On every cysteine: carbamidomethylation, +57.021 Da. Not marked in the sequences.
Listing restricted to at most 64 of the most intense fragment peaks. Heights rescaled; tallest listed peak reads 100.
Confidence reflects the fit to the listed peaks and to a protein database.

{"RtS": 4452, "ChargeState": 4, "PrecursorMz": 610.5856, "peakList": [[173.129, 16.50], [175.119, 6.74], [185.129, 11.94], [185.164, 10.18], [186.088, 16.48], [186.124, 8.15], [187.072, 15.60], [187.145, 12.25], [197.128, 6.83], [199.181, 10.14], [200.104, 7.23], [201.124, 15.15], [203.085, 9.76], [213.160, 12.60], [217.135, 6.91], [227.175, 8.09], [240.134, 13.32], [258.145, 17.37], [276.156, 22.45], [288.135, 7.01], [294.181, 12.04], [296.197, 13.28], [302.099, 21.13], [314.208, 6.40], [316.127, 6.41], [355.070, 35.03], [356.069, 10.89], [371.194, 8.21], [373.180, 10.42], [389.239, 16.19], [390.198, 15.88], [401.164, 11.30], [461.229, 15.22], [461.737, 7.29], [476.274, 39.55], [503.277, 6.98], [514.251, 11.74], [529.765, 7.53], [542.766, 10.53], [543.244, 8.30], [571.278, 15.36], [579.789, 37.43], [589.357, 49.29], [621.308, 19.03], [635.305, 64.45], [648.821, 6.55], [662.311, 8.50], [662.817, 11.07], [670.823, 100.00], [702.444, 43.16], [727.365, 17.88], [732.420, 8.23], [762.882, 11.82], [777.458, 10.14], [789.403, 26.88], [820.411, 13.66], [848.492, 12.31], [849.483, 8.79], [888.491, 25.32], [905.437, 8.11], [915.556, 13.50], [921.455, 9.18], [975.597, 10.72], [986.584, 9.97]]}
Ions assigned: [(173.129, "internal IS-28"), (185.129, "b2"), (185.164, "internal VL-28"), (186.088, "internal GQ"), (199.181, "internal LI-28"), (200.104, "internal QA"), (201.124, "internal IS"), (213.160, "internal VL"), (227.175, "internal LI"), (258.145, "y2-18"), (276.156, "y2"), (296.197, "internal LIS-18"), (314.208, "internal LIS"), (389.239, "y3"), (461.229, "b8^2+"), (476.274, "y4"), (542.766, "b9^2+"), (571.278, "b10^2+"), (589.357, "y5"), (635.305, "b11^2+"), (662.311, "b12-17^2+"), (662.817, "b12-17^2+ isotope"), (670.823, "b12^2+"), (702.444, "y6"), (727.365, "b13^2+"), (762.882, "b14^2+"), (820.411, "b7"), (915.556, "y8"), (921.455, "b8"), (986.584, "y9")]
Peptide: LAVHFHDTYGQALANVLISIEK - 99%
Formula: C112H175N29O32 | Intensity explained: 59% | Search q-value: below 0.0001

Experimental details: Apparently 1 µg total protein injected on a Q Exactive with a 12 cm column at room temperature; acetic acid may have been used in extraction. For digestion, trypsin was used. The spectra were recorded with HCD fragmentation.